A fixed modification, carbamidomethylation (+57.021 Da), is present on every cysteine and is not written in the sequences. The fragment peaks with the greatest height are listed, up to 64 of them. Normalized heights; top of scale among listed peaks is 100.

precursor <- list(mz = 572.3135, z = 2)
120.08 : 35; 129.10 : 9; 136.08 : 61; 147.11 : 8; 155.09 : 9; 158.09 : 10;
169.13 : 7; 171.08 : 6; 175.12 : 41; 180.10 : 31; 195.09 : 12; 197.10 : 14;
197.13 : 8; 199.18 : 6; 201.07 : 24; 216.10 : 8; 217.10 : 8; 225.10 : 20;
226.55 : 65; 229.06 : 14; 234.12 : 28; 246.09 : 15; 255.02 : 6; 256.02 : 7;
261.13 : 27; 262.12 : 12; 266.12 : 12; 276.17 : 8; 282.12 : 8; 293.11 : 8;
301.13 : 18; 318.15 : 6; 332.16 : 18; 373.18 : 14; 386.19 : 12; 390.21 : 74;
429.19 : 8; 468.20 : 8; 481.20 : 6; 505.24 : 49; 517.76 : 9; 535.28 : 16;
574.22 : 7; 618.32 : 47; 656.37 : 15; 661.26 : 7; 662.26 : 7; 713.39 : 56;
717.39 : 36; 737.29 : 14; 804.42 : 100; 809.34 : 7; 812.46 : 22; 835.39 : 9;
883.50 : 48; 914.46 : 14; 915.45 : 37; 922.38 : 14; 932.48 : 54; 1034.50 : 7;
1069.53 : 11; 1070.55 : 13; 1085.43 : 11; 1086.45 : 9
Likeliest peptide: LM(+15.99)AVGPVVEGR
Estimated confidence: 99%
Modified residues: oxidation on M2 | Precursor error: +0.6 ppm | Bonds covered: 5 of 10 | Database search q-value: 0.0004 | Protein match: Pyruvate carboxylase (FOMPIDRAFT_1023509, S8FHS0) | Precursor neutral mass: 1142.612 Da
Assignments: y7 at 713.39, y9 at 883.50, y1 at 175.12, b2 at 261.13, y8 at 812.46, b3 at 332.16, y6 at 656.37, y1-NH3 at 158.09, b2-CH4SO at 197.13

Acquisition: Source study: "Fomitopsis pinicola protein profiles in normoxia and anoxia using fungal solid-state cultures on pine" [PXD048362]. Organism: Fomitopsis pinicola. Protease used: trypsin. Measured on Orbitrap Exploris 480.